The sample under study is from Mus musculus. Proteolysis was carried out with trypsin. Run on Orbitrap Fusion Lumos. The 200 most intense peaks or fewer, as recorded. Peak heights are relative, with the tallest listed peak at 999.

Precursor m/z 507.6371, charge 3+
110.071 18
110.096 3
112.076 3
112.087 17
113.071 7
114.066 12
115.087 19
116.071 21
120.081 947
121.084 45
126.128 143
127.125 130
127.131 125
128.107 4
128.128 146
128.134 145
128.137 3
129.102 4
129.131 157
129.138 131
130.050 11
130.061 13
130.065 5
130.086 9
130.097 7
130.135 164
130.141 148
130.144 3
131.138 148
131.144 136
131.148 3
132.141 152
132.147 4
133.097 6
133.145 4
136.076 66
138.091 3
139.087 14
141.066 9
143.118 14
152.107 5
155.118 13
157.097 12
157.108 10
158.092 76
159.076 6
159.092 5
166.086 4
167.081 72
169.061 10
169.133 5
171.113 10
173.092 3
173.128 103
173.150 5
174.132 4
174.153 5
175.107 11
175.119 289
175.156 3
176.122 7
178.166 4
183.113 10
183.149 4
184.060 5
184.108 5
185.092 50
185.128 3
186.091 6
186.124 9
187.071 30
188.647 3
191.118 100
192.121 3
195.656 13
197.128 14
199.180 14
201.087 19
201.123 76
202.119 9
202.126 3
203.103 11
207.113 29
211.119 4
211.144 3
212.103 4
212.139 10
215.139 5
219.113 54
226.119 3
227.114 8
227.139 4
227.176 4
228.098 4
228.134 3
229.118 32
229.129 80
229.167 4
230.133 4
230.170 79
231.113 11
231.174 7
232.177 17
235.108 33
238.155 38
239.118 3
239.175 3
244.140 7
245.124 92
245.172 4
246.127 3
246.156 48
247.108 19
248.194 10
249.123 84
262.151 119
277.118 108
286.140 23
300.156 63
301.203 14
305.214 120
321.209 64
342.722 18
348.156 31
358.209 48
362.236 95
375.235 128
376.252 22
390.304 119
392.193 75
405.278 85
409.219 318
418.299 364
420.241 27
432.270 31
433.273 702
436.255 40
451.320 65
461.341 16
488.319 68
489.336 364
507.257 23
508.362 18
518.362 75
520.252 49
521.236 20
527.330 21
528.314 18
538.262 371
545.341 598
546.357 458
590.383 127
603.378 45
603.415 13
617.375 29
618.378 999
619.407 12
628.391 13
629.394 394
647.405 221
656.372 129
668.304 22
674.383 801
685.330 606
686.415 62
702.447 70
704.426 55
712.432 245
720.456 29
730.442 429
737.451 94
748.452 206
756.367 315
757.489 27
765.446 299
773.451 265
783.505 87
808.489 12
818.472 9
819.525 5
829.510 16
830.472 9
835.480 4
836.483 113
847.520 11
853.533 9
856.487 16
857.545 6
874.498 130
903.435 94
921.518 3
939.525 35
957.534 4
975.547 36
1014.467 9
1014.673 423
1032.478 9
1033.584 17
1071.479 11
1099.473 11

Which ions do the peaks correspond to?
175.119 = y(1)+ | 262.151 = y(2)+ | 375.235 = y(3)+ | 488.319 = y(4)+ | 545.341 = y(5)+ | 674.383 = y(6)+ | 773.451 = y(7)+ | 874.498 = y(8)+ | 975.547 = y(9)+ | 362.236 = b(1)+ | 433.273 = b(2)+ | 546.357 = b(3)+ | 647.405 = b(4)+ | 748.452 = b(5)+ | 847.520 = b(6)+ | 1033.584 = b(8)+ | 157.108 = y(1)-H2O+ | 158.092 = y(1)-NH3+ | 244.140 = y(2)-H2O+ | 245.124 = y(2)-NH3+ | 358.209 = y(3)-NH3+ | 527.330 = y(5)-H2O+ | 528.314 = y(5)-NH3+ | 656.372 = y(6)-H2O+ | 856.487 = y(8)-H2O+ | 957.534 = y(9)-H2O+ | 629.394 = b(4)-H2O+ | 730.442 = b(5)-H2O+ | 829.510 = b(6)-H2O+ | 405.278 = a(2)+ | 518.362 = a(3)+ | 619.407 = a(4)+ | 720.456 = a(5)+ | 819.525 = a(6)+ | 143.118 = internal GL-CO | 159.076 = internal EG-CO | 169.061 = internal EG-H2O | 171.113 = internal GL | 173.128 = internal TV-CO | 175.107 = internal TT-CO | 183.113 = internal TV-H2O | 185.092 = internal TT-H2O | 185.128 = internal AL | 187.071 = internal EG | 197.128 = internal LT-H2O | 199.180 = internal LI-CO | 201.123 = internal TV | 203.103 = internal TT | 215.139 = internal LT | 227.176 = internal LI | 229.118 = internal VE | 286.140 = internal VEG | 300.156 = internal EGL | 112.087 = R-NH3 immonium | 305.214 = tag ion | 126.128 = reporter ion | 127.125 = reporter ion | 127.131 = reporter ion | 128.128 = reporter ion | 128.134 = reporter ion | 128.137 = reporter ion | 129.131 = reporter ion | 129.138 = reporter ion | 130.135 = reporter ion | 130.141 = reporter ion | 130.144 = reporter ion | 131.138 = reporter ion | 131.144 = reporter ion | 131.148 = reporter ion | 132.141 = reporter ion | 132.147 = reporter ion | 133.145 = reporter ion | 174.132 = internal TV-CO isotope | 176.122 = y(1)+ isotope | 202.126 = internal TV isotope | 246.127 = y(2)-NH3+ isotope

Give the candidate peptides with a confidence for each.
[+304.2071]-GALTTVEGLISR (very high, 99%)

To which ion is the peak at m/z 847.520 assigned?
The annotation at m/z 847.520 is b(6)+, which stands for the first 6 residues (GALTTV), charge 1+.